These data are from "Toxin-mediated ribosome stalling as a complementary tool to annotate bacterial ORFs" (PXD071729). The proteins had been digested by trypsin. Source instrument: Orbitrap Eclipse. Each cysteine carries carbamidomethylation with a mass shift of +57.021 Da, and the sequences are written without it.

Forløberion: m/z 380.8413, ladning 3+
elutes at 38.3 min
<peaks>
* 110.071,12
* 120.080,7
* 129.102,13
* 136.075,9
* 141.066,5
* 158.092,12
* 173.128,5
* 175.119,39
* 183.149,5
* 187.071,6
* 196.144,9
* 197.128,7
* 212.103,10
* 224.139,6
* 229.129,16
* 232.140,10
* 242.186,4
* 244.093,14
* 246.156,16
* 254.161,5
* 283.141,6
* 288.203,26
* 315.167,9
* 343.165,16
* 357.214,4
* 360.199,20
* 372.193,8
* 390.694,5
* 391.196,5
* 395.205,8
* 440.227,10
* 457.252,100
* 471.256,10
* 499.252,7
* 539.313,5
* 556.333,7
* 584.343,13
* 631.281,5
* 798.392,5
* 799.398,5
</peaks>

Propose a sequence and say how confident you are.
PRFDDDYGR
Assignment confidence: very high, 99%

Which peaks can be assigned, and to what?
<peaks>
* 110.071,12 unassigned
* 120.080,7 immonium F
* 129.102,13 unassigned
* 136.075,9 immonium Y
* 141.066,5 unassigned
* 158.092,12 y1-NH3
* 173.128,5 unassigned
* 175.119,39 y1
* 183.149,5 unassigned
* 187.071,6 unassigned
* 196.144,9 unassigned
* 197.128,7 unassigned
* 212.103,10 unassigned
* 224.139,6 unassigned
* 229.129,16 unassigned
* 232.140,10 y2
* 242.186,4 unassigned
* 244.093,14 unassigned
* 246.156,16 unassigned
* 254.161,5 b2
* 283.141,6 unassigned
* 288.203,26 unassigned
* 315.167,9 unassigned
* 343.165,16 unassigned
* 357.214,4 unassigned
* 360.199,20 unassigned
* 372.193,8 unassigned
* 390.694,5 unassigned
* 391.196,5 unassigned
* 395.205,8 y3
* 440.227,10 unassigned
* 457.252,100 unassigned
* 471.256,10 unassigned
* 499.252,7 unassigned
* 539.313,5 unassigned
* 556.333,7 unassigned
* 584.343,13 unassigned
* 631.281,5 b5
* 798.392,5 unassigned
* 799.398,5 unassigned
</peaks>

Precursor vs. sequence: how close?
Calc. m/z 380.8405, error +2.2 ppm.

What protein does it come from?
Cell division protein SepF (sepF, P9WGJ5), residues 36 to 44.